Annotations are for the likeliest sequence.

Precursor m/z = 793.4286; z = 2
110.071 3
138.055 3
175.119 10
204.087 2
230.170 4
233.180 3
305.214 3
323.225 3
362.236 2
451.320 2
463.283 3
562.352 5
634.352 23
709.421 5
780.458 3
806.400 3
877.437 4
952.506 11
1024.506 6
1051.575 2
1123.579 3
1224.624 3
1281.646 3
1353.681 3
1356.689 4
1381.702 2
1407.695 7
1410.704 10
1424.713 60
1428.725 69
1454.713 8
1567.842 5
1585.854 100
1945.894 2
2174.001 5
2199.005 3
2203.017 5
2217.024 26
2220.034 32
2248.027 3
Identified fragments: {"y1 +R": 175.119, "y6": 634.352, "y8 +GD": 806.400, "y9 +A": 877.437, "y10 +F": 1024.506, "y11 +V": 1123.579, "y12 +T": 1224.624, "b1 +(+304.21)-G": 362.236, "b2 +T": 463.283, "b3 +V": 562.352, "b4 +F": 709.421, "b5 +A": 780.458, "b7 +GD": 952.506, "b8 +V": 1051.575, "precursor": 1585.854, "intact tag": 305.214}
Peptide call: (+304.21)-GTVFAGDVSSSVR
Conf.: 0.99
Molecular formula: C62[13C]7H113N17[15N]2O23; Theoretical neutral mass: 1584.8432 Da; Mass error: -0.4 ppm; Explained intensity: 41%; Backbone bonds with an ion: 8 of 12; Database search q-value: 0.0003; Measured neutral mass: 1584.843 Da; Residues whose order the peaks leave open: G6-D7, S9-V12

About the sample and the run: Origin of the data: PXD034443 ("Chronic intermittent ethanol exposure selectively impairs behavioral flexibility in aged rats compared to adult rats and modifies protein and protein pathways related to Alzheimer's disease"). The sample was taken from Rattus norvegicus. Experimental condition: material: hippocampus; time: aged (70 weeks old at start); tmt mix: ethanol gavage and water gavage rats; fraction: 2. Digested with trypsin. MS/MS acquired on Q Exactive HF.